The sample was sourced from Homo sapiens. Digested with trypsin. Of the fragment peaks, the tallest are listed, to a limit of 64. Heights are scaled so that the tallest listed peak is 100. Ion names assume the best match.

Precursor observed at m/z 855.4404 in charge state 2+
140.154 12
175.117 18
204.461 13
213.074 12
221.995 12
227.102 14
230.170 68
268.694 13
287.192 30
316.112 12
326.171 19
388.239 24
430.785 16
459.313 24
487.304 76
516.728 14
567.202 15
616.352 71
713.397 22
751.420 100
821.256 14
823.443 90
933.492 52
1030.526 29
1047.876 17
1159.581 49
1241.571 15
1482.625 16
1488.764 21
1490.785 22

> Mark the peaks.
- 175.117: y1
- 713.397: y6
- 287.192: b1
- 388.239: b2
- 487.304: b3
- 616.352: b4
- 1030.526: y9-CH4SO
- 1159.581: y10-CH4SO
- 933.492: b7-CH4SO
- 459.313: a3
- 823.443: precursor-CH4SO++
- 326.171: internal PEV
- 230.170: intact tag

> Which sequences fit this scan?
1) [TMT6plex]-GTVEYM[Oxidation]APEVVNR - 99%

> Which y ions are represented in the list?
y1 and y6.

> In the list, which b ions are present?
b1, b2, b3 and b4.

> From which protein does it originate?
Ribosomal protein S6 kinase alpha-6 (RPS6KA6, Q9UK32), residues 235 to 247 (shared; other genes: 2).